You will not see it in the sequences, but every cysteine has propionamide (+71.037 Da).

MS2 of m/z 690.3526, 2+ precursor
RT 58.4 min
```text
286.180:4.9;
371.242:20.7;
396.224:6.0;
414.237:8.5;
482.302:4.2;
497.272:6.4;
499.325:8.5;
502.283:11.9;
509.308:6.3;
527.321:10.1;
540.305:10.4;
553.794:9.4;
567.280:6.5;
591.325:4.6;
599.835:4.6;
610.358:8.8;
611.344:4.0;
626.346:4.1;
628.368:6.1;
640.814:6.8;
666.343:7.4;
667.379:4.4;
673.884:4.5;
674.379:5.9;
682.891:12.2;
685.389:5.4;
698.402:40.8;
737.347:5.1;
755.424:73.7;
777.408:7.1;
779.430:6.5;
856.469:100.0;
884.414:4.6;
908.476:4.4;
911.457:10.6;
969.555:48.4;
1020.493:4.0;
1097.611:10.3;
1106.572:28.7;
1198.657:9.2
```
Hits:
- VCPTEIVAFSDK	very likely, 90%
Mods: only the fixed ones
Molecular formula: C61H98N14O20S
Error: +7.5 ppm
Share of listed intensity explained: 13%
Bond coverage: 6 of 11
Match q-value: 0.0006
Organism: Homo sapiens
Cleavage: one end was not made by the enzyme
Peaks accounted for: 567.280 -> y5, 666.343 -> y6, 779.430 -> y7, 908.476 -> y8, 1106.572 -> y10, 553.794 -> y10 2+, 640.814 -> y11 2+

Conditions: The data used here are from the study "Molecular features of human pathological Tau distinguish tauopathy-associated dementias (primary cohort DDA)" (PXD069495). The origin of the sample is Homo sapiens. Sample details: material: cerebral cortex; clinical group: chronic traumatic encephalopathy; extract: sarkosyl-insoluble fraction. Peptides were produced with trypsin as the protease. Data acquired on timsTOF Pro.